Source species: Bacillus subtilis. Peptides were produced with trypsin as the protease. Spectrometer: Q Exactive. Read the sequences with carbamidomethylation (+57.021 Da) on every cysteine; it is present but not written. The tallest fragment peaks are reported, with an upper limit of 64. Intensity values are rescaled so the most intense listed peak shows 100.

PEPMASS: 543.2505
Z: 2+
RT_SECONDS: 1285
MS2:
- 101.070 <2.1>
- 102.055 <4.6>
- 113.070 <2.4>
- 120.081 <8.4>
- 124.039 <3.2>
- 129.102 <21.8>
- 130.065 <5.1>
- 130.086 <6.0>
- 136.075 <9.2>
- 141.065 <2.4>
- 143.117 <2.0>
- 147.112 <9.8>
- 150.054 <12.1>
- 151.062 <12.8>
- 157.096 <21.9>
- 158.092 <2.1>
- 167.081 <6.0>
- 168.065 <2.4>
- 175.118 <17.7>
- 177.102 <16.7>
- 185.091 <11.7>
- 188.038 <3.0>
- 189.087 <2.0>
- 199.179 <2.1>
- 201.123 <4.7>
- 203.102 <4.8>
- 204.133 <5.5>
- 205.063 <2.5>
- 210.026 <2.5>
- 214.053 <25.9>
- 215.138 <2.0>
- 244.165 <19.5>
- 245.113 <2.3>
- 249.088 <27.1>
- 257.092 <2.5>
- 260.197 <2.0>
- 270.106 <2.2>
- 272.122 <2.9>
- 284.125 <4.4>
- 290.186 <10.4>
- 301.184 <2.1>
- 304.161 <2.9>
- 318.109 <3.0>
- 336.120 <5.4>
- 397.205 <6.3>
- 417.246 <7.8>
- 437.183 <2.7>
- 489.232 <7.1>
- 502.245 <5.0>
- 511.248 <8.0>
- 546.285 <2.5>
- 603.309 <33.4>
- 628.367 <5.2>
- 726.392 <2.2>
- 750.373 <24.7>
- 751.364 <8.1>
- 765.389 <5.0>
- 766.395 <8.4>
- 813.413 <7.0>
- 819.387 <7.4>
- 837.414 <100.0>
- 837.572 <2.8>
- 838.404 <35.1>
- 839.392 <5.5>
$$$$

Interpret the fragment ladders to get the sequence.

For precursor m/z 543.2505 and charge 2+: neutral mass 1084.486 Da.

From a start of water plus a proton (19.018), the y ions read from the C-terminal end:
y1 175.118: +156.100 = R
y2 304.161: +129.043 = E
y3 417.246: +113.085 = L/I
y4 546.285: +129.039 = E
y5 603.309: +57.024 = G
y6 750.373: +147.064 = F
y7 837.414: +87.041 = S
Subtracting the last y ion from MH+: 248.08 = maybe M(+15.99) + T; order not shown

Reading the b ions from the N-terminus, with a proton (1.007) as the start:
b2 249.088: +248.081 = maybe M(+15.99) + T; order not shown
b3 336.120: +87.032 = S

Combined: [248.081]SFGELER. These steps give only the mass of each gap. L is written for L/I.

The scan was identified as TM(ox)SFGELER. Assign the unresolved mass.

248.081 Da is TM(ox), whose residues add up to 248.083.
Calculated mass 1084.486 Da; observed 1084.486 Da.

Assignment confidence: 0.99
Peak identities: [(102.055, "imm(E)"), (120.081, "imm(F)"), (158.092, "y1-17"), (175.118, "y1"), (185.091, "b2-64"), (249.088, "b2"), (272.122, "b3-64"), (304.161, "y2"), (318.109, "b3-18"), (336.120, "b3"), (417.246, "y3"), (511.248, "p-64^2"), (546.285, "y4"), (603.309, "y5"), (750.373, "y6"), (819.387, "y7-18"), (837.414, "y7")]